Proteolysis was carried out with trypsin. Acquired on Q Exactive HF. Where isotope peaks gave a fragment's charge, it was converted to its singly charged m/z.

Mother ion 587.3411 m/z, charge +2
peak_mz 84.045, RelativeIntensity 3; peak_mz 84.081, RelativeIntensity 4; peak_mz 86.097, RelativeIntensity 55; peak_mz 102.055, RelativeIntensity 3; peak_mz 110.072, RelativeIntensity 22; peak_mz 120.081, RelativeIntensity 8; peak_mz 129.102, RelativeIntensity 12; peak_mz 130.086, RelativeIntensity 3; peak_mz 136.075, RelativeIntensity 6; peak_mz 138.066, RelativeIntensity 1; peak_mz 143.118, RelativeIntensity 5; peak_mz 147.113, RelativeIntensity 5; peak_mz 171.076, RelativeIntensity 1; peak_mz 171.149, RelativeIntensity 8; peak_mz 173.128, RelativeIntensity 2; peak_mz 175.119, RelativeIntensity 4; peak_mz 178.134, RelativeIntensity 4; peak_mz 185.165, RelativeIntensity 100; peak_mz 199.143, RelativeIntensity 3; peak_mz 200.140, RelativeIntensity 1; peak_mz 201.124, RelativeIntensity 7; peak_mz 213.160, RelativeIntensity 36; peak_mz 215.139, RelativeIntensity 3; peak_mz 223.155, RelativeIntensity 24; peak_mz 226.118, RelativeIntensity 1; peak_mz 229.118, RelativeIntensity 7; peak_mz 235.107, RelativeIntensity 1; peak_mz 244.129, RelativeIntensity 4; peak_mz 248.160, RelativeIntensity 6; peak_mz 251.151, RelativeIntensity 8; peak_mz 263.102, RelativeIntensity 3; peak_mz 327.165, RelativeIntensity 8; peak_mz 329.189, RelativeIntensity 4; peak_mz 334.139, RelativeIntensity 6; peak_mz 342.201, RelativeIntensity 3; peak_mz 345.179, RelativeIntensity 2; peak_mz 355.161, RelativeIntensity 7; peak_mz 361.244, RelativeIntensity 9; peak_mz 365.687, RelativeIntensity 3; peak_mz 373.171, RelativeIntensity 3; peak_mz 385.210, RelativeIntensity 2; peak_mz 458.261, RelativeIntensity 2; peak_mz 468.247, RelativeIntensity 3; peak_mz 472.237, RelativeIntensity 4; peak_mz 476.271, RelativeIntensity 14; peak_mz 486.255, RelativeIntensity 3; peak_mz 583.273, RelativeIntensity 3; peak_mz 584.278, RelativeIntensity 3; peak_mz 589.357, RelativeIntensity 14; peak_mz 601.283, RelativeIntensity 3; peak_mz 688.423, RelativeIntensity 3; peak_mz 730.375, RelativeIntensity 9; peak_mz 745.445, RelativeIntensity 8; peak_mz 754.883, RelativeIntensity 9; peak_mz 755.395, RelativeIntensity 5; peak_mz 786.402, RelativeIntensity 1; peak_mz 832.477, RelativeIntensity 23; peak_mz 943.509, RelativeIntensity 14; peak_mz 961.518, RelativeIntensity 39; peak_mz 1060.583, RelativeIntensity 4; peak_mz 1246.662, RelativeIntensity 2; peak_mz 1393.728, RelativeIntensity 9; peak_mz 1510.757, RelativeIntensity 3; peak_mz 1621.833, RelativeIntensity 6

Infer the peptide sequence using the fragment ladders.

The precursor is at m/z 587.3411, its charge is 2+, and its neutral mass is 1172.668 Da.

From a start of water plus a proton (19.018), the y ions read from the C-terminal end:
y1 147.113: +128.095 = K
y2 248.160: +101.047 = T
y3 361.244: +113.084 = L/I
y4 476.271: +115.027 = D
y5 589.357: +113.086 = L/I
y6 688.423: +99.066 = V
y7 745.445: +57.022 = G
y8 832.477: +87.032 = S
y9 961.518: +129.041 = E
y10 1060.583: +99.065 = V
Remainder from the last y ion to MH+: 113.09 = L/I

b ions read from the N-terminal end; the starting point is a proton (1.007):
b2 213.160: +212.153 = a gap consistent with L/I + V
b3 342.201: +129.041 = E
b5 486.255: +144.054 = a gap consistent with G + S

The assignment is LVESGVIDLTK, and calculation gives its mass as 1172.665 Da. The mass differences alone cannot distinguish L from I.

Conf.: 99%
Fragment ions: {"immonium E-H2O": 84.045, "immonium K-NH3": 84.081, "immonium L/I": 86.097, "immonium E": 102.055, "y1-H2O+": 129.102, "y1-NH3+": 130.086, "y1+": 147.113, "a2+": 185.165, "internal-VE-CO": 201.124, "b2+": 213.160, "internal-LT": 215.139, "internal-SGV-H2O": 226.118, "internal-VE": 229.118, "internal-SGV": 244.129, "y2+": 248.160, "b3+": 342.201, "y3+": 361.244, "internal-VESG": 373.171, "internal-GVID": 385.210, "y4-H2O+": 458.261, "b5-H2O+": 468.247, "y4+": 476.271, "b5+": 486.255, "y5+": 589.357, "y6+": 688.423, "y7+": 745.445, "y8+": 832.477, "y9-H2O+": 943.509, "y9+": 961.518, "y10+": 1060.583}